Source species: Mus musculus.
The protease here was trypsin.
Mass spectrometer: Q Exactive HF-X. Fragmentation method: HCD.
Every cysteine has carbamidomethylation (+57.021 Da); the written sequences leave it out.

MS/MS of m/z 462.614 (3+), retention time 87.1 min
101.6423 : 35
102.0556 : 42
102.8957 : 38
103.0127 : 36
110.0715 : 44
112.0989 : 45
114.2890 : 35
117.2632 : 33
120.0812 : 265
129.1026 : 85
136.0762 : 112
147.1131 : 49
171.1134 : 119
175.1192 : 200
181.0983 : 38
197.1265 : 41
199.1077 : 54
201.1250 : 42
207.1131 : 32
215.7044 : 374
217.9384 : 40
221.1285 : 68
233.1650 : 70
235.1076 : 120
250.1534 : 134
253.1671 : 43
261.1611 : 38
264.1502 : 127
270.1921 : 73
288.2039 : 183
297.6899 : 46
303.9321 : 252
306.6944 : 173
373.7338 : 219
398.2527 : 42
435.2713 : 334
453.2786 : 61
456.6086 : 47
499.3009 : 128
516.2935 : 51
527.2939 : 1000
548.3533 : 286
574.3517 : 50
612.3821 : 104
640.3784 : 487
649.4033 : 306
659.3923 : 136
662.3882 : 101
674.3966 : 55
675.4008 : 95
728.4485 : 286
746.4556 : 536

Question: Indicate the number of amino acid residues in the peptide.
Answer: 11 residues long.

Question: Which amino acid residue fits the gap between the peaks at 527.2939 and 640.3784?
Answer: Here the gap is 113.0845, a match for leucine or isoleucine (L/I) with its residue mass of 113.0841.

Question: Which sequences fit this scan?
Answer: LRQELPTLFLR, probability 99%

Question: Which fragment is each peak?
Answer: 102.0556 imm(E), 120.0812 imm(F), 171.1134 internal PT-28, 175.1192 y1, 181.0983 internal PT-18, 199.1077 internal PT, 233.1650 internal LF-28, 253.1671 b2-17, 261.1611 internal LF, 264.1502 b4^2+, 270.1921 b2, 288.2039 y2, 373.7338 y6^2+, 398.2527 b3, 435.2713 y3, 456.6086 p-18^3+, 499.3009 a4, 527.2939 b4, 548.3533 y4, 612.3821 a5, 640.3784 b5, 649.4033 y5, 728.4485 y6-18, 746.4556 y6

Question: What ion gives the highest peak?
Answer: You are looking at b4 at m/z 527.2939, which corresponds to the first 4 residues (LRQE), charge 1+.

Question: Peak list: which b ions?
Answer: b2, b3, b4 and b5.

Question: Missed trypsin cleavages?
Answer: 1 found, after R2.